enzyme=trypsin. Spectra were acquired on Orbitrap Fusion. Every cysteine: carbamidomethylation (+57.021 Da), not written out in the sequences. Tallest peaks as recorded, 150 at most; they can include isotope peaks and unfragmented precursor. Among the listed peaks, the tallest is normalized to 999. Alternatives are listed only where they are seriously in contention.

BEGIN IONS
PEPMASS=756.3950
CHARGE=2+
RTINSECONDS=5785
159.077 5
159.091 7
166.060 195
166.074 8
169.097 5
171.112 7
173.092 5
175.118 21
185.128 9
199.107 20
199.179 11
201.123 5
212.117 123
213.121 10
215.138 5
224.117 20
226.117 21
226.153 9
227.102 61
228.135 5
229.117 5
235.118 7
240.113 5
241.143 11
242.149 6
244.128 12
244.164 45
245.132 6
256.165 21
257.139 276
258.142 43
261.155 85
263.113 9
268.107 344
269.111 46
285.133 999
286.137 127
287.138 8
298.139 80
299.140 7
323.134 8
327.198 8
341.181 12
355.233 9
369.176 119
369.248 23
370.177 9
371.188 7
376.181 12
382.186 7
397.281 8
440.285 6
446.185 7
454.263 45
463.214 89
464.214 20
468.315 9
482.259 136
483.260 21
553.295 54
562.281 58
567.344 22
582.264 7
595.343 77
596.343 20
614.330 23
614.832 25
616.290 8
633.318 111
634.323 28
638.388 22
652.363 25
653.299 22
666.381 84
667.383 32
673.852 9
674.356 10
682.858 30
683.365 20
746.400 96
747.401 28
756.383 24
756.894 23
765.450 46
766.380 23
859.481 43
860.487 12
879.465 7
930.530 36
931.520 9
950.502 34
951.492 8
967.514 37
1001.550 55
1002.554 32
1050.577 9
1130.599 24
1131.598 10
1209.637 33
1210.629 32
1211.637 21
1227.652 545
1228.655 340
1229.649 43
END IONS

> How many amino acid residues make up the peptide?
14 residues.

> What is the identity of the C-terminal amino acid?
K, lysine.

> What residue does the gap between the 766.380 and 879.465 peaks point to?
The match is leucine or isoleucine (L/I): gap 113.085, residue mass 113.084.

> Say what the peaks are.
internal AV 171.112, internal AI 185.128, internal PE-CO 199.107, internal PE 227.102, internal HP 235.118, y2-NH3 244.128, internal AAI 256.165, a2 257.139, internal AVS 258.142, y2 261.155, b2 285.133, b2+i 286.137, b2+2i 287.138, internal PEA 298.139, internal PEA+i 299.140, internal PEAA 369.176, internal AAII 369.248, internal PEAA+i 370.177, y3 376.181, b3 382.186, internal IIAV 397.281, y4-NH3 446.185, y4 463.214, y4+i 464.214, internal PEAAI 482.259, internal PEAAI+i 483.260, y5 562.281, b5 582.264, internal PEAAII 595.343, internal PEAAII+i 596.343, y12^2 614.330, y12^2+i 614.832, y6-NH3 616.290, y6 633.318, y6+i 634.323, b6 653.299, y13-H2O^2 673.852, y13-H2O^2+i 674.356, y13^2 682.858, y13^2+i 683.365, y7 746.400, y7+i 747.401, b7 766.380, y8 859.481, y8+i 860.487, b8 879.465, y9 930.530, b9 950.502, y10 1001.550, y10+i 1002.554, y11 1130.599, y11+i 1131.598, y12-H2O 1209.637, y12-H2O+i 1210.629, y12-H2O+2i 1211.637, y12 1227.652, y12+i 1228.655, y12+2i 1229.649

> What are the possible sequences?
FHPEAAIIAVSDNK (99%)

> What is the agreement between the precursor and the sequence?
Referenced to the computed m/z of 756.3963, the error is -1.7 ppm.

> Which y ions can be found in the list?
y2, y3, y4, y5, y6, y7, y8, y9, y10, y11, y12 and y13.